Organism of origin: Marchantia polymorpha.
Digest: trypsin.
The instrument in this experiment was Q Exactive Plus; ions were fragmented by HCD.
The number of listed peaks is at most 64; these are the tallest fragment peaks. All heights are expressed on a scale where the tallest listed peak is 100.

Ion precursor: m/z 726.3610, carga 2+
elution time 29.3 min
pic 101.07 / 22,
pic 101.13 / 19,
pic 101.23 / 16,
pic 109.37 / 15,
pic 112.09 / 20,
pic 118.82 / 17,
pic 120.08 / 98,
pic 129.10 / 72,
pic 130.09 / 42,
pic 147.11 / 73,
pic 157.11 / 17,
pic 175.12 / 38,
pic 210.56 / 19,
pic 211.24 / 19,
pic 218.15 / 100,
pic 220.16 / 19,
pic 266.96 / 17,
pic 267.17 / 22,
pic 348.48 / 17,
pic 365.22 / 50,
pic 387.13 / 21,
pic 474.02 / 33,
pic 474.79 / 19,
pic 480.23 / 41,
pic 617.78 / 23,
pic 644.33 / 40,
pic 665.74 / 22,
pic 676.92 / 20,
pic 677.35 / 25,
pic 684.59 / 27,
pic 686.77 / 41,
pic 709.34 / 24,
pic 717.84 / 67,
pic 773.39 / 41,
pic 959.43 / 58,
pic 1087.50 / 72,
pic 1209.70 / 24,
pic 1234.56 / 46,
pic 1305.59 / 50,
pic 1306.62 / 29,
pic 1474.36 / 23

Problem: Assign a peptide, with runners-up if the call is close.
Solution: RAVSTEEGEQFAK (confidence 0.99)

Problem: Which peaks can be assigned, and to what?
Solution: 147.11 y_1 +K | 218.15 y_2 +A | 365.22 y_3 +F | 644.33 b_6 | 773.39 b_7 +E | 959.43 b_9 +GE | 480.23 b_9^2 | 1087.50 b_10 +Q | 1234.56 b_11 +F | 617.78 b_11^2 | 1305.59 b_12 +A | 129.10 y_1-H2O | 130.09 y_1-NH3 | 717.84 parent-NH3^2 | 101.07 imm(Q) | 112.09 imm(R-NH3) | 120.08 imm(F)